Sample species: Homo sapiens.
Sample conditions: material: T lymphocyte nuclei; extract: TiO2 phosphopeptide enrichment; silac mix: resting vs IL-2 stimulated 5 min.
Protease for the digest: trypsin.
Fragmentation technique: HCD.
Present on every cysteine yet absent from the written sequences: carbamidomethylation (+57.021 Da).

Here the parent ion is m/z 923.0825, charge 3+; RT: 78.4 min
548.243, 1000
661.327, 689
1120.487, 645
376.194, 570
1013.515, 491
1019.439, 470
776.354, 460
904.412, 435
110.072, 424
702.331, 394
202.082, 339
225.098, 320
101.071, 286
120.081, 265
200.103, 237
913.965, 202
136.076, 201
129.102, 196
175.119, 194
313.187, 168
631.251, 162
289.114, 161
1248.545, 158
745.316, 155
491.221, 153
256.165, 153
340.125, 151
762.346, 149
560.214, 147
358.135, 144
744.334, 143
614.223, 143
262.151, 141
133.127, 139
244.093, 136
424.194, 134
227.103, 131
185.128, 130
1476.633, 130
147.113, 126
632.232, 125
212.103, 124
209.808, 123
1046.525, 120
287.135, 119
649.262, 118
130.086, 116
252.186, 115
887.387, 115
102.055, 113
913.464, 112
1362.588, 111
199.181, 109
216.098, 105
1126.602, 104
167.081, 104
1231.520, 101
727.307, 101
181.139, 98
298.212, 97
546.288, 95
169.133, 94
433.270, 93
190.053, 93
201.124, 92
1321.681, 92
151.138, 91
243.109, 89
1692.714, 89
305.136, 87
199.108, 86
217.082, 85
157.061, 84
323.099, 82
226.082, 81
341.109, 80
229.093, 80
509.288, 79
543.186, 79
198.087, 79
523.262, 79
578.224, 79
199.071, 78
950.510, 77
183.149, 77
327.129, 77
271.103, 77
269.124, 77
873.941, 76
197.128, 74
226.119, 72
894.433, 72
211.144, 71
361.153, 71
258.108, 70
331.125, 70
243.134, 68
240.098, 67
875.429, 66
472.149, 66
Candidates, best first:
  SNSSMAALIAQSENNQTDQDLGDNSR via the M+1 peak (very likely, 90%)
Theoretical neutral mass: 2765.2158 Da
Explained intensity: 59%
Bond coverage: 20 of 25
Source protein: Protein AF-10 (MLLT10, P55197)
Position in protein: 647-672
Taxon: Homo sapiens
Observed mass: 2766.226 Da (M+1 peak)
Residues the ladder does not order: S1-N2, S4-A6, A10-Q11, S12-E13
Fragment ions:
y5 548.243
y6 661.327
y10 1120.487
y3 376.194
y9 1019.439
y7 776.354
y8 904.412
b2 202.082
imm Q 101.071
int. AQ 200.103
y1 175.119
int. IAQ 313.187
b7-H2O 631.251
b3 289.114
y11 1248.545
b8-NH3 745.316
y4 491.221
int. AAL 256.165
b8 762.346
b6-H2O 560.214
b4-H2O 358.135
b8-H2O 744.334
y2 262.151
int. EN 244.093
int. AL 185.128
y13 1476.633
b7-NH3 632.232
int. AQS 287.135
b7 649.262
y8-NH3 887.387
imm E 102.055
y12 1362.588
int. QS 216.098
y11-NH3 1231.520
int. ALI 298.212
int. NQ 243.109
y15 1692.714
int. SE 217.082
int. EN-H2O 226.082
int. NN 229.093
int. QS-H2O 198.087
b6 578.224
int. SE-H2O 199.071
b3-H2O 271.103
int. AQS-H2O 269.124
int. SMAA 361.153
int. SEN 331.125
b9 875.429